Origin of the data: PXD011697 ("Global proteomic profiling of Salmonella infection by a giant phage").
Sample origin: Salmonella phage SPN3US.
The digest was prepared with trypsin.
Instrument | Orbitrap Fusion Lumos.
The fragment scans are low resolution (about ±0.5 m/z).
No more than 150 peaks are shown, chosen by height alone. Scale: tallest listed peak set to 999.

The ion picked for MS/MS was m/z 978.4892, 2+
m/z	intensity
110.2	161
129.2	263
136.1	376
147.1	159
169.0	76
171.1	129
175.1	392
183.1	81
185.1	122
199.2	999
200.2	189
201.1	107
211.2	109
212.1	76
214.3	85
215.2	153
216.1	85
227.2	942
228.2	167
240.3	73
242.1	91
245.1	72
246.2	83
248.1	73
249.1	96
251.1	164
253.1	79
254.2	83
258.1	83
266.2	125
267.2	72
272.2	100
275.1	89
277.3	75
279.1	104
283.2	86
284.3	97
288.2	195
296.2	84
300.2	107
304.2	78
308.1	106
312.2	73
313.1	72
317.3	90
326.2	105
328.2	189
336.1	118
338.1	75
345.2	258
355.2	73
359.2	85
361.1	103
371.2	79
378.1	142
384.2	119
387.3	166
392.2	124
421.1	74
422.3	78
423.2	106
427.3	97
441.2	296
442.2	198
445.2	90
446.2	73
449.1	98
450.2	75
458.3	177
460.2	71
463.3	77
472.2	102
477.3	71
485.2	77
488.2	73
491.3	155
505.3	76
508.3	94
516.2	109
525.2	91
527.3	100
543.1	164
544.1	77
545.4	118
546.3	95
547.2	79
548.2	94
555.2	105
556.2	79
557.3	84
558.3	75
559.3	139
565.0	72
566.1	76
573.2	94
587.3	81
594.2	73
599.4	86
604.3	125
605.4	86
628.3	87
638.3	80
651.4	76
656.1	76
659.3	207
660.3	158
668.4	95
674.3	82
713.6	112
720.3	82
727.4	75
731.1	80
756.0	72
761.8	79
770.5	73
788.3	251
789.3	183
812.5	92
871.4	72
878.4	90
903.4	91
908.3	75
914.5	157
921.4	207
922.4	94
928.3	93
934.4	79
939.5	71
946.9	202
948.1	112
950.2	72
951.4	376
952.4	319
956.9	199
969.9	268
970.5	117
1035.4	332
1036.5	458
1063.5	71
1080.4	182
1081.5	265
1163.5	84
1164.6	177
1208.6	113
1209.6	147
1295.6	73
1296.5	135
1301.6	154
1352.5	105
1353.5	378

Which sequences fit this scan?
LIVDYGSQEYENSAVLR [99%]

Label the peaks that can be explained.
199.2 is a2; 227.2 is b2; 175.1 is y1; 951.4 is y8; 136.1 is imm Y; 441.2 is b4; 788.3 is y7; 659.3 is y6; 288.2 is y2; 1080.4 is y9; 458.3 is y4; 387.3 is y3; 604.3 is b5; 545.4 is y5; 1208.6 is y10; 308.1 is b3-H2O; 423.2 is b4-H2O; 326.2 is b3; 1352.5 is y12; 527.3 is y5-H2O; 720.3 is a7; 934.4 is y8-NH3; 1295.6 is y11

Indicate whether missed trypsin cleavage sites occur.
It has none.